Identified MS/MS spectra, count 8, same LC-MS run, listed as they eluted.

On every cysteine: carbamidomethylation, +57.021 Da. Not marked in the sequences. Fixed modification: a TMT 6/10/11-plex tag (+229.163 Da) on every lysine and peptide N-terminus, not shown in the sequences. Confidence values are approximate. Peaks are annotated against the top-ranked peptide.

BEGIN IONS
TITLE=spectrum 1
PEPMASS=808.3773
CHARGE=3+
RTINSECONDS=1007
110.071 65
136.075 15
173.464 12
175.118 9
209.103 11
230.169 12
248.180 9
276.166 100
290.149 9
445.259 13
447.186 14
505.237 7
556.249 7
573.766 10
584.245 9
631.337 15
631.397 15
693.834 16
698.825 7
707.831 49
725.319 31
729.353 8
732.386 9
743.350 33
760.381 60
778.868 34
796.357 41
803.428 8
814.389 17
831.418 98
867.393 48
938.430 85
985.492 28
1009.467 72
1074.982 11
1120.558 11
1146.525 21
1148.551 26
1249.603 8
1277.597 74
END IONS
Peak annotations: y1 +R = 175.118, y2 +T = 276.166, y5 +GGD = 505.237, y7 +GY = 725.319, y8 +A = 796.357, y9 +A = 867.393, y10 +A = 938.430, y11 +A = 1009.467, y12 +H = 1146.525, y12 2+ = 573.766, b2 +SQ = 445.259, b3 +W = 631.337, b4 +E = 760.381, b5 +A = 831.418, b7 +PG = 985.492, b8 +Y = 1148.551, b9 +E = 1277.597, b10 2+ +H = 707.831, b11 2+ +A = 743.350, b12 2+ +A = 778.868, b13 2+ +A = 814.389, b10-H2O 2+ = 698.825, a4 = 732.386, a5 = 803.428, a8 = 1120.558, a9 = 1249.603, int. HA = 209.103, int. PGYE = 447.186, int. PGYEH = 584.245, immonium H = 110.071, immonium Y = 136.075, tag ion = 230.169
Suggested sequence: SQWEAPGYEHAAAAGYGGDTR [0.99]

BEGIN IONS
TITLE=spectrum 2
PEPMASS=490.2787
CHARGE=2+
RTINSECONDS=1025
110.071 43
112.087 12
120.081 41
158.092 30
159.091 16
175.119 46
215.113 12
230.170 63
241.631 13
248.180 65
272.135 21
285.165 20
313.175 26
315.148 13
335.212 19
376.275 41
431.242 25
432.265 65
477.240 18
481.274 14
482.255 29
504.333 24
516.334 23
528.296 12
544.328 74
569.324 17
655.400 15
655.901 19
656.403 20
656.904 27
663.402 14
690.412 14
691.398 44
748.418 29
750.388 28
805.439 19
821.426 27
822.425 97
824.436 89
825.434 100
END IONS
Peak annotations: y1 +R = 175.119, b3 +GGS = 431.242, b4 +L = 544.328, b5 +F = 691.398, b6 +G = 748.418, b7 +G = 805.439, y1-NH3 = 158.092, y2-NH3 = 215.113, y3-NH3 = 272.135, a4 = 516.334, a5 = 663.402, prec-H2O 2+ = 481.274, immonium R-NH3 = 112.087, immonium F = 120.081, tag ion = 230.170
Suggested sequence: GGSLFGGR [0.99]

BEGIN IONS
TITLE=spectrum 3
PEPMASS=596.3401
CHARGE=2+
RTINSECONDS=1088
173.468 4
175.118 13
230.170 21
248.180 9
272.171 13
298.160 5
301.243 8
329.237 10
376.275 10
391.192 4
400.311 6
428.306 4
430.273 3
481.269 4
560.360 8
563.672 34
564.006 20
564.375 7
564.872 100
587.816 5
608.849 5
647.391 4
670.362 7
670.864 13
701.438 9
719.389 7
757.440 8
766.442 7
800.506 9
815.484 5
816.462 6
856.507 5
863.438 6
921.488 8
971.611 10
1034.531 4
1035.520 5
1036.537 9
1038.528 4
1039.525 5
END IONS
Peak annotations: y1 +R = 175.118, y8 = 863.438, b1 +V = 329.237, b5 = 701.438, b6 +N = 815.484, a1 = 301.243, tag ion = 230.170
Suggested sequence: VSTALNMAR [0.90]

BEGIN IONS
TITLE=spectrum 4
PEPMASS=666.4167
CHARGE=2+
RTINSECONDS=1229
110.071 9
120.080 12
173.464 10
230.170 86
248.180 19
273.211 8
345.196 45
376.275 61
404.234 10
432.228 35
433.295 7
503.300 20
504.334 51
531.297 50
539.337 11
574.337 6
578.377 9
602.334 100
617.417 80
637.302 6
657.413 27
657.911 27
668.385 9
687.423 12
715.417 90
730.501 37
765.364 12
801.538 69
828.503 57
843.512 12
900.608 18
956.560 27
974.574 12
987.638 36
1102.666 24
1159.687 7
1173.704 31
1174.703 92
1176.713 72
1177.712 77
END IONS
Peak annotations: y1 +K = 376.275, y2 +Q = 504.334, y3 +L = 617.417, y4 +I = 730.501, y5 +A = 801.538, y6 +V = 900.608, y7 +S = 987.638, b1 +D = 345.196, b2 +S = 432.228, b3 +V = 531.297, b4 +A = 602.334, b5 +I = 715.417, b6 +L = 828.503, b7 +Q = 956.560, a2 = 404.234, a3 = 503.300, a4 = 574.337, a5 = 687.423, prec-H2O 2+ = 657.413, tag ion = 230.170, prec-H2O 2+ 13C = 657.911
Suggested sequence: DSVAILQK [0.99]

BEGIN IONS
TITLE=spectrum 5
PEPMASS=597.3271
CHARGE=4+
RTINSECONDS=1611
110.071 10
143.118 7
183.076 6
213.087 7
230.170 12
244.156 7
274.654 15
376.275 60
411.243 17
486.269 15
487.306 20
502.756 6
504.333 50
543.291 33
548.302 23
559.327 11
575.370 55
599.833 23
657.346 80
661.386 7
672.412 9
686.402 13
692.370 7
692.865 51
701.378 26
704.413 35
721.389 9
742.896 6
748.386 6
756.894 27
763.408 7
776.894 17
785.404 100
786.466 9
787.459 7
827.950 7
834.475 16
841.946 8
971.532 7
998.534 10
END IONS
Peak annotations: y1 +K = 376.275, y2 +Q = 504.333, y3 +A = 575.370, y4 +E = 704.413, b4 = 721.389, b5 +I = 834.475, b6 +H = 971.532, b6 2+ = 486.269, b7 2+ +N = 543.291, b8 2+ +L = 599.833, b9 2+ +D = 657.346, b10 2+ +A = 692.865, b11 2+ +Q = 756.894, b12 2+ +G = 785.404, b13 2+ +L = 841.946, y2-NH3 = 487.306, y2-NH3 2+ = 244.156, y4-H2O = 686.402, b11-NH3 2+ = 748.386, b12-NH3 2+ = 776.894, immonium H = 110.071, tag ion = 230.170
Suggested sequence: LAFCIHNLDAQGLEAQK [0.99]

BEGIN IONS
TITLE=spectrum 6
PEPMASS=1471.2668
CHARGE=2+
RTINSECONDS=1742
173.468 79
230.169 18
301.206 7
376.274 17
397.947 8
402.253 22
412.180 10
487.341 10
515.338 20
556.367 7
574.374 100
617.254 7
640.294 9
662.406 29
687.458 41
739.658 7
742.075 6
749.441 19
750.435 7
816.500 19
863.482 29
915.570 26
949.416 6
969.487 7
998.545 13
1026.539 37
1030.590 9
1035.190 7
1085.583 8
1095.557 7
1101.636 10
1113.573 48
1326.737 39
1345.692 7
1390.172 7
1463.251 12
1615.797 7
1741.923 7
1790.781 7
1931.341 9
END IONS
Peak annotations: y1 +K = 376.274, y3 +PT = 574.374, y4 +L = 687.458, y5 +E = 816.500, y6 +V = 915.570, y7 +D = 1030.590, y8 +A = 1101.636, y10 +PQ = 1326.737, b1 +A = 301.206, b2 +T = 402.253, b3 +I = 515.338, b4 +F = 662.406, b5 +S = 749.441, b6 +N = 863.482, b7 +Y = 1026.539, b8 +S = 1113.573, b12 = 1615.797, y3-H2O = 556.367, b8-H2O = 1095.557, a3 = 487.341, a7 = 998.545, a8 = 1085.583, int. PQAD = 412.180, int. PQADVE = 640.294, tag ion = 230.169
Suggested sequence: ATIFSNYSPYNQPQADVELPTK [0.99]

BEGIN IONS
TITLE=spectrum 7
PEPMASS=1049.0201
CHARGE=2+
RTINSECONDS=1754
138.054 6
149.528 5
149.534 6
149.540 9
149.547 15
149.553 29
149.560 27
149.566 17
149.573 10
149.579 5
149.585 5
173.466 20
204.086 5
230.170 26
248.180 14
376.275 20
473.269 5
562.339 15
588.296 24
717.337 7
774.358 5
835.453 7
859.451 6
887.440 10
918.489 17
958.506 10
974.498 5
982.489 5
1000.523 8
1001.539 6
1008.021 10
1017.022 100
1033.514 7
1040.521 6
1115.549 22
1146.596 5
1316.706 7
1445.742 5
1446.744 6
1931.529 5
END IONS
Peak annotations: y1 +K = 376.275, y3 +GE = 562.339, y5 +CI = 835.453, y6 +M(ox) = 982.489, b2 +GW = 473.269, b3 +D = 588.296, b4 +E = 717.337, b5 +G = 774.358, b6 +L = 887.440, b7 +L = 1000.523, b8 +D = 1115.549, y6-CH4SO = 918.489, y7-CH4SO = 1033.514, y8-CH4SO = 1146.596, y10-CH4SO = 1316.706, y11-CH4SO = 1445.742, a6 = 859.451, prec-CH4SO 2+ = 1017.022, tag ion = 230.170, y11-CH4SO 13C = 1446.744
Suggested sequence: GWDEGLLDM(ox)CIGEK [0.99]

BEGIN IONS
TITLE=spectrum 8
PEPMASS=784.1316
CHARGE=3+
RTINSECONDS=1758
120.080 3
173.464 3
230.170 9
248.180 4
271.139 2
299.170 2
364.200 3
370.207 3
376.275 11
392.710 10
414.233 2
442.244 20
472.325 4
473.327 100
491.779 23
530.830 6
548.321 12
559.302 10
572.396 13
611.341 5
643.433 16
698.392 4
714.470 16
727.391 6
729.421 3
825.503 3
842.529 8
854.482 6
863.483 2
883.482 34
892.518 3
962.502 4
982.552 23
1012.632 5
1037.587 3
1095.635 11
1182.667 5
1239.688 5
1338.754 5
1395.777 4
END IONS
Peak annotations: y1 +K = 376.275, y2 +P = 473.327, y3 +V = 572.396, y4 +A = 643.433, y5 +A = 714.470, y6 +Q = 842.529, y8 +GL = 1012.632, b3 +NTN = 559.302, b5 +PA = 727.391, b7 +GV = 883.482, b8 +V = 982.552, b9 +L = 1095.635, b10 +S = 1182.667, b11 +G = 1239.688, b12 +V = 1338.754, b13 +G = 1395.777, y6-NH3 = 825.503, int. QAA = 271.139, int. GLQ = 299.170, int. GLQA = 370.207, tag ion = 230.170
Suggested sequence: NTNPAGVVLSGVGLQAAVPK [0.99]

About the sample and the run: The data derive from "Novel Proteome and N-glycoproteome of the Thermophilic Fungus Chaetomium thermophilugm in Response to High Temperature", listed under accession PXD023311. The specimen is from Thermochaetoides thermophila. Experimental condition: strain: CGMCC 3.17990; material: mycelium; medium: CCM medium; time: 3 days growth; temperature: 30, 50 and 55 °C mixed in one TMT set; fraction: 9. Protein digestion was performed with trypsin. MS2 spectra: HCD, acquired on Q Exactive Plus.